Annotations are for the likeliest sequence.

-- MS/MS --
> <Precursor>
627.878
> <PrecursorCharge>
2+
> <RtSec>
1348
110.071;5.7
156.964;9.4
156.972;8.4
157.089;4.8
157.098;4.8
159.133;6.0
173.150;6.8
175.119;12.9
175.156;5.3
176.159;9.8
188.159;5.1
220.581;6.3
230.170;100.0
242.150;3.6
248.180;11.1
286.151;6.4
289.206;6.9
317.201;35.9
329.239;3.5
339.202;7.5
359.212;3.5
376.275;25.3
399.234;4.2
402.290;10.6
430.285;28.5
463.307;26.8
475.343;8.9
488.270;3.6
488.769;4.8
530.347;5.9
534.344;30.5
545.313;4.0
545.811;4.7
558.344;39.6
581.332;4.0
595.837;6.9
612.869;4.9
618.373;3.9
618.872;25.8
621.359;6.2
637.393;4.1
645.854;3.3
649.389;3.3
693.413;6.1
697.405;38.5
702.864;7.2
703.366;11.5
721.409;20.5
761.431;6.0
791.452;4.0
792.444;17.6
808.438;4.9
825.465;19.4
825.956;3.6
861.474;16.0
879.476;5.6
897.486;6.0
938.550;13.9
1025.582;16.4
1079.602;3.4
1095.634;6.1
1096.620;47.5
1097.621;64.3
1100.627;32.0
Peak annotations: y1+ +K[+229.1629] at 376.28 | y2+ +S at 463.31 | y3+ +A at 534.34 | y4+ +Y at 697.41 | y5+ +Q at 825.47 | y6+ +L at 938.55 | b1+ +[+229.1629]-S at 317.20 | b2+ +L at 430.29 | b3+ +Q at 558.34 | b4+ +Y at 721.41 | b5+ +A at 792.44 | b6+ +S at 879.48 | y5-NH3+ at 808.44 | a1+ at 289.21 | a2+ at 402.29 | a3+ at 530.35 | a4+ at 693.41 | parent-H2O++ at 618.87 | int LQ at 242.15 | tag ion at 230.17
Candidates, best first: {"[+229.1629]-SLQYASK[+229.1629]": "secure"}
Explained intensity: 53%
Bonds covered: 6 of 6
Source protein: Uncharacterized protein (E8L03_11140, A0ABX6NH35)
Organism: Oceanidesulfovibrio marinus
Neutral mass: 1253.741 Da

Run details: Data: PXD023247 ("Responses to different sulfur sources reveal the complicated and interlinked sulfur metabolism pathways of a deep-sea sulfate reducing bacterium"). The sample material stems from Oceanidesulfovibrio marinus. Proteins were digested with trypsin. Instrument: Q Exactive Plus (fragmentation by HCD).